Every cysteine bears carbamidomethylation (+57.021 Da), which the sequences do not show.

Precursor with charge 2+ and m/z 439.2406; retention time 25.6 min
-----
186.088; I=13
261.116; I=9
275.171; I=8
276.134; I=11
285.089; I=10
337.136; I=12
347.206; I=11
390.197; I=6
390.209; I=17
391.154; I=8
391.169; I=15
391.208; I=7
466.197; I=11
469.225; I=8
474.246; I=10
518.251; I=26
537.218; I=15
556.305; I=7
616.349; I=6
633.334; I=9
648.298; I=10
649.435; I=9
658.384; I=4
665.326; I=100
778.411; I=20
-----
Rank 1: VIFGADQK
Confidence: high, 99%
PTMs: none | Chemical formula: C40H64N10O12 | Theoretical neutral mass: 876.4705 Da | Precursor mass error: -4.4 ppm | Explained intensity: 50% | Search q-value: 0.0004 | Stretches of unproven order: G4-A5, Q7-K8
Explained peaks:
  275.171 y2
  276.134 int(FGA)
  390.197 y3
  518.251 y5
  648.298 y6-NH3
  665.326 y6
  778.411 y7

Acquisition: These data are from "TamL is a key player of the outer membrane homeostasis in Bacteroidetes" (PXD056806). Taxon: Flavobacterium johnsoniae. Recorded for this sample: medium: CYE medium. The protease used was trypsin. Spectra from timsTOF Pro.